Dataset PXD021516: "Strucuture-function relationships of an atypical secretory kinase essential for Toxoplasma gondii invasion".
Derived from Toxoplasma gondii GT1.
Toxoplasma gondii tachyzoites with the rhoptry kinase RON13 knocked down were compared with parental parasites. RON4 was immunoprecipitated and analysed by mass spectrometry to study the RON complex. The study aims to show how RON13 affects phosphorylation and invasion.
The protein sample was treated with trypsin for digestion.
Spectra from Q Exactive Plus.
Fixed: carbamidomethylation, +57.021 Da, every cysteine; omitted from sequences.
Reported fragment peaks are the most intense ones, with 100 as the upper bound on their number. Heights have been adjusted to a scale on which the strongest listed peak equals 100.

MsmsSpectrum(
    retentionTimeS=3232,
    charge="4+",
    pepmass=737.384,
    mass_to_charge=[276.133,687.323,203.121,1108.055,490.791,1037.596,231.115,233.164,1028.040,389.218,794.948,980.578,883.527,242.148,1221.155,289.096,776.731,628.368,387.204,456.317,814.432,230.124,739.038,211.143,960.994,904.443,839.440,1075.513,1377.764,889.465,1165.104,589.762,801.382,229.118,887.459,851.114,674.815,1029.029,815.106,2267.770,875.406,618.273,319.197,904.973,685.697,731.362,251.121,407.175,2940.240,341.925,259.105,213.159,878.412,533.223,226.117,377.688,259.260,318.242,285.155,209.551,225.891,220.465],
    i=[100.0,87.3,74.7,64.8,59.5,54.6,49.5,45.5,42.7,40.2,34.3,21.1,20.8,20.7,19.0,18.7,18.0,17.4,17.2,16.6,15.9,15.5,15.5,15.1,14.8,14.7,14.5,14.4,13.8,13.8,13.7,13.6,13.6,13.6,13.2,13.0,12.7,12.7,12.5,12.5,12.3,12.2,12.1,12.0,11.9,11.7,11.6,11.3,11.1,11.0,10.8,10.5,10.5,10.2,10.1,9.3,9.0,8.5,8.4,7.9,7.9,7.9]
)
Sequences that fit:
- VMFQLLCGGSQHPFGHLGPPASPLVTAK [probable, 90%]
PTMs: only the fixed ones
Elemental formula: C134H208N36O35S2
Calculated monoisotopic mass: 2945.5044 Da
Intensity explained: 57%
Cleavages seen: 10 of 27
Protein: Rhoptry kinase family protein ROP26 (Incomplete catalytic triad) (TGGT1_211260, S7UKG8)
Position in protein: 347-374
Neutral mass: 2945.507 Da
Assigned peaks:
y3: 319.20
y9: 883.53
y10: 980.58
y10^2: 490.79
y11: 1037.60
y16^2: 794.95
y21^2: 1028.04
y21^3: 685.70
y22^2: 1108.06
y22^3: 739.04
y23^3: 776.73
y24^2: 1221.16
y24^3: 814.43
b2: 231.12
b7-17: 875.41
b10-18: 1075.51
a2: 203.12
int PL: 211.14
int LV: 213.16
int QL: 242.15
int FQ: 276.13
int LLC: 387.20
int FQL: 389.22
int MFQ: 407.18